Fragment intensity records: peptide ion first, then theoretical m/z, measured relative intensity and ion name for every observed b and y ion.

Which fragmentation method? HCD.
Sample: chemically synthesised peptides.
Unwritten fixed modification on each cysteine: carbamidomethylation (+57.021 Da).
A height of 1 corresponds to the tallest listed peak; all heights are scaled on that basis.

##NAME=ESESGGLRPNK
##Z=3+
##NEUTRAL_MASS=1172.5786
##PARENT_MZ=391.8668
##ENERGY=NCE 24
147.1128;0.040 = y1
217.0819;0.070 = b2
257.6584;0.010 = y4^2
314.2005;0.020 = y5^2
342.7112;0.100 = y6^2
358.2085;0.050 = y3
371.2219;0.530 = y7^2
414.7379;1.000 = y8^2
479.2592;0.230 = y9^2
514.3096;0.040 = y4
522.7753;0.090 = y10^2
627.3937;0.020 = y5
684.4152;0.030 = y6
741.4366;0.050 = y7
828.4686;0.030 = y8
//

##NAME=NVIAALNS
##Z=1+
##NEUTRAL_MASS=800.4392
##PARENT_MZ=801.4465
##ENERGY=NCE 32
214.1186;1.000 = b2
220.0928;0.180 = y2
327.2027;0.730 = b3
333.1768;0.060 = y3
398.2398;0.730 = b4
469.2769;0.710 = b5
582.3610;0.140 = b6
//

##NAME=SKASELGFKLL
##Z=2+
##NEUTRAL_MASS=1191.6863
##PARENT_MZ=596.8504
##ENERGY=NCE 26
132.1019;0.040 = y1
216.1343;0.470 = b2
245.1860;0.350 = y2
287.1714;0.140 = b3
373.2809;0.150 = y3
374.2034;0.050 = b4
474.7611;0.100 = b9^2
503.2460;0.120 = b5
520.3494;0.060 = y4
531.3031;1.000 = b10^2
553.3344;0.100 = y10^2
577.3708;0.210 = y5
616.3301;0.180 = b6
673.3515;0.070 = b7
690.4549;0.150 = y6
819.4974;0.070 = y7
820.4199;0.320 = b8
906.5295;0.250 = y8
948.5149;0.390 = b9
977.5666;0.580 = y9
1061.5990;0.040 = b10
//

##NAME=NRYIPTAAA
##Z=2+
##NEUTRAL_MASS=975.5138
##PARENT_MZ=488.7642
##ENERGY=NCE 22
161.0921;0.430 = y2
232.1292;0.070 = y3
322.6794;0.020 = b5^2
373.2032;0.080 = b6^2
408.7218;0.570 = b7^2
430.2296;0.490 = y5
434.2146;0.020 = b3
444.2403;0.920 = b8^2
547.2987;0.590 = b4
745.3992;0.280 = b6
816.4363;1.000 = b7
887.4734;0.080 = b8
//